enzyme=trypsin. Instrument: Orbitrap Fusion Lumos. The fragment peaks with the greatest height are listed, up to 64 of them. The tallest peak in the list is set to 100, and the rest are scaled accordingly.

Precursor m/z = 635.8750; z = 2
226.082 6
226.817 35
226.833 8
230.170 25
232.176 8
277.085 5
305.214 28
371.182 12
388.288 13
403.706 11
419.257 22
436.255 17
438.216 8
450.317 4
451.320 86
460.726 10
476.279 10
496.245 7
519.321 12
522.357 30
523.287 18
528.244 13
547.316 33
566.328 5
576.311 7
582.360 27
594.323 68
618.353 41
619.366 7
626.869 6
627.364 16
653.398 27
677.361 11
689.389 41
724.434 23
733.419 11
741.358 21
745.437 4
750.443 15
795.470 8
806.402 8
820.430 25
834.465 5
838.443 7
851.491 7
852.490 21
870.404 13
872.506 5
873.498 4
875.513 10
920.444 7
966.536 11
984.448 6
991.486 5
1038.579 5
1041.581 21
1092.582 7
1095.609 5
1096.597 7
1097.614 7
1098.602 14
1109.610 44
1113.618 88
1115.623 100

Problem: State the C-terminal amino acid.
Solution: Lysine, symbol K.

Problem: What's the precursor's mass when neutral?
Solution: First m/z − 1.00728, then × 2: 1269.735 Da.

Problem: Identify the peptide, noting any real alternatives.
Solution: [+304.2071]-NGAAAMK[+304.2071]
ID confidence: very strong
Lower-ranked matches: none

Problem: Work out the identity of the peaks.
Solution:
451.32 → y1
582.36 → y2
653.40 → y3
724.43 → y4
795.47 → y5
852.49 → y6
419.26 → b1
476.28 → b2
547.32 → b3
618.35 → b4
689.39 → b5
820.43 → b6
519.32 → a3
626.87 → parent-18^2
627.36 → parent-17^2
305.21 → cleaved tag
Probably co-isolated: [+304.2071]-MSAM[+15.9949]ENATNNAK[+304.2071], 3+, precursor 635.99. Ions: y2 522.36, b2 523.29, b3 594.32, b4 741.36, y4 750.44, y5 851.49, b5 870.40, b6 984.45